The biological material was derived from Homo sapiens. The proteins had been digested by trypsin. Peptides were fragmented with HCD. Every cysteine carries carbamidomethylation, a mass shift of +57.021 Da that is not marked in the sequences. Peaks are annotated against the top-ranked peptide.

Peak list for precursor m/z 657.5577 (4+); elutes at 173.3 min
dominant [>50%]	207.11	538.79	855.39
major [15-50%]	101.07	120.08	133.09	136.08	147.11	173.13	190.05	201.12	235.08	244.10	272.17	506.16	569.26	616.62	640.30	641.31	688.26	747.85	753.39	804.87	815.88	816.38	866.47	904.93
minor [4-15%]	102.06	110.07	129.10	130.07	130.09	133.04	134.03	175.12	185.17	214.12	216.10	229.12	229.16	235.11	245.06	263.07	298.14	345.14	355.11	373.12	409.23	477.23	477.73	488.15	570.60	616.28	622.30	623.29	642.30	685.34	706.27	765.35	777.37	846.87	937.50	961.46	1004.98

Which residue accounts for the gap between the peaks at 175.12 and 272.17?
With a residue mass of 97.05, proline (P) matches the gap of 97.05.

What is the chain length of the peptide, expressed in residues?
It has 22 residues.

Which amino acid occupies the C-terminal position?
R, arginine.

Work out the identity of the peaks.
102.06  imm. E
110.07  imm. H
133.04  a1+
173.13  internal LS-CO
175.12  y1+
201.12  internal LS
216.10  internal TN
229.12  internal DL
272.17  y2+
373.12  b3-H2O+
409.23  y3+
488.15  b4-H2O+
506.16  b4+
569.26  y4+
570.60  y14+++
640.30  y5+
641.31  y16+++
688.26  b6-H2O+
706.27  b6+
747.85  y12++
753.39  y6+
804.87  y13++
846.87  y14-NH3++
855.39  y14++
866.47  y7+
904.93  y15++
937.50  y8+
961.46  y16++
1004.98  y17++

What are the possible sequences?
{"CTQ(deam)DLSLVTNCMEHALIACHPR": 0.99}

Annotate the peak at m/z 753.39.
At m/z 753.39: y6+, corresponding to the last 6 residues (IACHPR), charge 1+.

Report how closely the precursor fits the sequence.
That is an error of +9.8 ppm, since the calculated m/z is 657.5513.